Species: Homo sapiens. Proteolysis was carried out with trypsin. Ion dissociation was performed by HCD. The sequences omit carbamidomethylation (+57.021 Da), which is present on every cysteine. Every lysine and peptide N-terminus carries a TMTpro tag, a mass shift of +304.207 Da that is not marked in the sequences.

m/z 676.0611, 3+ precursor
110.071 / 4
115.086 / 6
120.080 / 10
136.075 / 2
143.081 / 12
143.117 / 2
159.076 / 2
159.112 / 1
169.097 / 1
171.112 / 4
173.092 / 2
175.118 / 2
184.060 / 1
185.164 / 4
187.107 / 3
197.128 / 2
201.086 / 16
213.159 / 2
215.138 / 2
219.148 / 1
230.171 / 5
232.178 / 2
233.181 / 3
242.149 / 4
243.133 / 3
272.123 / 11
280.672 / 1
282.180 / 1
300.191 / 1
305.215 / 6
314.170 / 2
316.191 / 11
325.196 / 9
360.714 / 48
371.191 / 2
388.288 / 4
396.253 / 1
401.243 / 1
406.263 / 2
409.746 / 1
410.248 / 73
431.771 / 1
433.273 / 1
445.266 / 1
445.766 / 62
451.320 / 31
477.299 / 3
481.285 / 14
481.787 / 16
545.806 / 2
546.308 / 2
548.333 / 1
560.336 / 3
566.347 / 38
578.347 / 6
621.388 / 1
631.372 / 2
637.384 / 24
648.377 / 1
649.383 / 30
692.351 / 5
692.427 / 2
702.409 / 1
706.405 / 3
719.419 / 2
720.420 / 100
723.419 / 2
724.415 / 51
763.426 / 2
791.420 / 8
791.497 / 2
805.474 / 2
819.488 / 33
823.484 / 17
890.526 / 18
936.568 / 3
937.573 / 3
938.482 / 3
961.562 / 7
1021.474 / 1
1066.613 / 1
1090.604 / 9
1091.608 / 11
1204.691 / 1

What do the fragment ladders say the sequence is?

Given a precursor m/z of 676.0611 and a charge of 3+, the neutral mass equals 2025.161 Da.

The y ions, taken from the C-terminus, build up from water plus a proton (19.018):
y1 451.320: +432.302 = K(+304.21)
y2 566.347: +115.027 = D
y3 637.384: +71.037 = A
y4 724.415: +87.031 = S
y5 823.484: +99.069 = V
y6 936.568: +113.084 = L/I
Final y -> MH+: 1089.60 = an unresolved gap

The b-ion series, read from the N-terminus, with a start of 1.007 (one proton):
b1 406.263: +405.256 = T with the terminal +304.21
b2 477.299: +71.036 = A
b3 578.347: +101.048 = T
b4 649.383: +71.036 = A
b5 720.420: +71.037 = A
b6 819.488: +99.068 = V
b7 890.526: +71.038 = A
b8 961.562: +71.036 = A
b9 1090.604: +129.042 = E

Spectrum assigned to TATAAVAAELVSADK (calc. 2025.160 Da). The ladders do not distinguish L from I.

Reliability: high, 99%
Ion assignments: y1 (451.32), y2 (566.35), y3 (637.38), y4 (724.42), y5 (823.48), y6 (936.57), b1 (406.26), b2 (477.30), b3 (578.35), b4 (649.38), b5 (720.42), b6 (819.49), b7 (890.53), b8 (961.56), b9 (1090.60), y2-H2O (548.33), y4-H2O (706.41), y5-H2O (805.47), b3-H2O (560.34), b4-H2O (631.37), b5-H2O (702.41), a4 (621.39), a5 (692.43), a6 (791.50), int. AA-CO (115.09), int. AA (143.08), int. AV-CO (143.12), int. SA (159.08), int. VS-CO (159.11), int. VS-H2O (169.10), int. AV (171.11), int. AT (173.09), int. LV-CO (185.16), int. VS (187.11), int. AE (201.09), int. LV (213.16), int. EL-CO (215.14), int. AAV (242.15), int. EL (243.13), int. AAE (272.12), int. LVS-H2O (282.18), int. LVS (300.19), int. AEL (314.17), int. VAAE (371.19), whole tag (305.22), y6 M+1 (937.57), b9 M+1 (1091.61)